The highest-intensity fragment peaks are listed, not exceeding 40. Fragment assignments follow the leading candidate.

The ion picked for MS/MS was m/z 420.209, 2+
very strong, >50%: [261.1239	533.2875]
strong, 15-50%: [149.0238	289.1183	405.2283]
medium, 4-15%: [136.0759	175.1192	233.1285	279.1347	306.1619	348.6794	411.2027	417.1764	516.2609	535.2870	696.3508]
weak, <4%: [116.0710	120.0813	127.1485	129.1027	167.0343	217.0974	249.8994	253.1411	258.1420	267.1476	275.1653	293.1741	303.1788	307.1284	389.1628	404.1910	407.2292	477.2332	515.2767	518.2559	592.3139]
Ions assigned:
y1 +R 175.1192
y2 +M 306.1619
y3 +V 405.2283
y4 +Q 533.2875
y4 2+ 267.1476
y5 +Y 696.3508
y5 2+ 348.6794
b2 +(+42.01)-TY 307.1284
y4-H2O 515.2767
y4-NH3 516.2609
b2-H2O 289.1183
b3-H2O 417.1764
a1 116.0710
a2 279.1347
prec-H2O 2+ 411.2027
Y immonium 136.0759
Proposed sequence: (+42.01)-TYQVMR - almost certain, 99%
Mods: acetylation on the N-terminus
Calculated monoisotopic mass: 838.4007 Da
Intensity explained: 61%
Source protein: Musculoskeletal embryonic nuclear protein 1 (MUSTN1, Q8IVN3)
Location: 40-45
Protein's organism: Homo sapiens
Observed mass: 838.403 Da
Order taken from the database: none

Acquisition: The sample under study is from Homo sapiens. Proteins were digested with trypsin. Fragment ions were generated by HCD.